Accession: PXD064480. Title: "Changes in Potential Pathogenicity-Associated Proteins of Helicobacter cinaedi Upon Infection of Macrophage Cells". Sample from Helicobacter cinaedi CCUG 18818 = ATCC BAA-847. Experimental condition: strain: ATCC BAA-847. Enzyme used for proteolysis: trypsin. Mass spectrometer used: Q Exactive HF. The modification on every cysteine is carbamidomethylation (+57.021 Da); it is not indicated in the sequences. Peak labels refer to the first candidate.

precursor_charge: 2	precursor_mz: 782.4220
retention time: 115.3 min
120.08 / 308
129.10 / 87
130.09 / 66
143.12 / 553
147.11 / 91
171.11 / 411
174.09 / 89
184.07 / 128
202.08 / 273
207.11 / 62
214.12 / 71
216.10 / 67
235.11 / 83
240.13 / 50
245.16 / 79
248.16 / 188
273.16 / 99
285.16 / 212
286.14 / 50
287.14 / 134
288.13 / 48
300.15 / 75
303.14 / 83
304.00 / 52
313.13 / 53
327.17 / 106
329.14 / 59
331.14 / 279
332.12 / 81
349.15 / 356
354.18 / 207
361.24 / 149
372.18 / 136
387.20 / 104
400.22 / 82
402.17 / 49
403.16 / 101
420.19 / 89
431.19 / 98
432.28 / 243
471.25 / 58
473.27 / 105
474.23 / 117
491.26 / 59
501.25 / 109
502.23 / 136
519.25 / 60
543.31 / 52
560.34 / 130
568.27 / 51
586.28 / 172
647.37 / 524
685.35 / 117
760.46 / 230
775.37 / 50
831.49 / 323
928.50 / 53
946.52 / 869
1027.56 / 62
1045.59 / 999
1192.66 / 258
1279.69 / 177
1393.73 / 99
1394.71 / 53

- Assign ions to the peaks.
  147.11 -> y1 +K | 248.16 -> y2 +T | 361.24 -> y3 +L | 432.28 -> y4 +A | 560.34 -> y5 +Q | 647.37 -> y6 +S | 760.46 -> y7 +I | 831.49 -> y8 +A | 946.52 -> y9 +D | 1045.59 -> y10 +V | 1192.66 -> y11 +F | 1279.69 -> y12 +S | 1393.73 -> y13 +N | 171.11 -> b2 +AV | 285.16 -> b3 +N | 372.18 -> b4 +S | 519.25 -> b5 +F | 129.10 -> y1-H2O | 130.09 -> y1-NH3 | 543.31 -> y5-NH3 | 928.50 -> y9-H2O | 354.18 -> b4-H2O | 501.25 -> b5-H2O | 502.23 -> b5-NH3 | 143.12 -> a2 | 491.26 -> a5 | 174.09 -> internal NS-CO | 184.07 -> internal NS-H2O | 202.08 -> internal NS | 207.11 -> internal SF-CO | 214.12 -> internal VN | 216.10 -> internal SQ | 235.11 -> internal SF | 286.14 -> internal VDA | 287.14 -> internal SQA | 300.15 -> internal DAI | 331.14 -> internal NSF-H2O | 349.15 -> internal NSF | 400.22 -> internal AISQ | 120.08 -> immonium F

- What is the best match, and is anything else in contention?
  AVNSFVDAISQALTK
P(correct): 99%

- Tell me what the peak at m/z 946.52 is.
  m/z 946.52 is identified as y9, representing the last 9 residues (DAISQALTK), charge 1+.

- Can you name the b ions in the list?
  b2, b3, b4 and b5.

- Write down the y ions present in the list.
  y1, y2, y3, y4, y5, y6, y7, y8, y9, y10, y11, y12 and y13.

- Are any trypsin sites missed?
  No.